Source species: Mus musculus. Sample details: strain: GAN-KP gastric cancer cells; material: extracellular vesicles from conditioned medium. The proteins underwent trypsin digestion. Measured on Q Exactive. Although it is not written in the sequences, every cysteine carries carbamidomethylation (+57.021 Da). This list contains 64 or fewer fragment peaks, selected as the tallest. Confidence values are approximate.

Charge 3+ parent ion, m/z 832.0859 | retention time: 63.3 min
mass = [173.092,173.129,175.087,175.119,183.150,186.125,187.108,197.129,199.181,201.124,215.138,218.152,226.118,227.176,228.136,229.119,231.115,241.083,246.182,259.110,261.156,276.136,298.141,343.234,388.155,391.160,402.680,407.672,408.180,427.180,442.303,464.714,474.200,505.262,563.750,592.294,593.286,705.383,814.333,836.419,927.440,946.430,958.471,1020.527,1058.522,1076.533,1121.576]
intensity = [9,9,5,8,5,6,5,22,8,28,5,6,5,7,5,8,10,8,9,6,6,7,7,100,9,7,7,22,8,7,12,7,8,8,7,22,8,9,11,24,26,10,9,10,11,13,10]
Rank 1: QFEENPSIISDLTGTSM[Oxidation]WVPVK - highly likely, 90%
Calculated mass: 2493.2097 Da | Explained intensity: 38% | Cleavages seen: 7 of 21 | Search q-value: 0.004 | Precursor neutral mass: 2493.236 Da | Residues the ladder does not order: Q1-F2, E3-I9, S10-L12, G14-W18, V21-K22
Fragment ions: y2 (246.182), b2-NH3 (259.110), b2 (276.136), y3 (343.234), b3-NH3 (388.155), y4 (442.303), b7-H2O (814.333), b8-H2O (927.440), y9 (1020.527), b9 (1058.522), y10 (1121.576)